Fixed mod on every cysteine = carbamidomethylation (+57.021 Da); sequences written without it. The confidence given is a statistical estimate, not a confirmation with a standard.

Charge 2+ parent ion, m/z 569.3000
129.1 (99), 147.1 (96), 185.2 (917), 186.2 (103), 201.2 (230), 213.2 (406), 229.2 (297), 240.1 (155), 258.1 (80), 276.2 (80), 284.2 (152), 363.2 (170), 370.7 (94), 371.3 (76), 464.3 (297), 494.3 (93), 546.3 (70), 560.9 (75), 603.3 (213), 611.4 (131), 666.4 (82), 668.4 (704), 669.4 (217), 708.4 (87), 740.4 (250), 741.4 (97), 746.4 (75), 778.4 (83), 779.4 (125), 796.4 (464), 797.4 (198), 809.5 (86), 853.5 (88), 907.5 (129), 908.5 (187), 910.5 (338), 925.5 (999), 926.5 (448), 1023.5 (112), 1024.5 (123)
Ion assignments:
mz,ion
276.2,y2 +TR
363.2,y3 +S
464.3,y4 +T
611.4,y5 +F
668.4,y6 +G
796.4,y7 +Q
925.5,y8 +E
1024.5,y9 +V
213.2,b2 +LV
258.1,y2-H2O
778.4,y7-H2O
779.4,y7-NH3
907.5,y8-H2O
908.5,y8-NH3
185.2,a2
669.4,y6 13C
797.4,y7 13C
926.5,y8 13C
Suggested sequence: LVEQGFTSTR
Conf.: 99%
Also possible: n/a
PTMs: none
Formula: C49H80N14O17
Precursor mass error: +2.5 ppm
Bond coverage: 8 of 9
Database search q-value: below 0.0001
Protein match: Vitamin B12-dependent ribonucleotide reductase (Nmar_1627, A9A645)
Position in protein: 58-67
Organism: Nitrosopumilus maritimus
Measured neutral mass: 1136.585 Da

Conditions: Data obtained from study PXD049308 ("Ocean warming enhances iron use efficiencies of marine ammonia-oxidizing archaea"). Material from Nitrosopumilus maritimus SCM1 was analysed. Digestion: trypsin. The experiment used Orbitrap Fusion as its mass spectrometer. Fragments were measured at unit resolution, so match them within 0.5 m/z.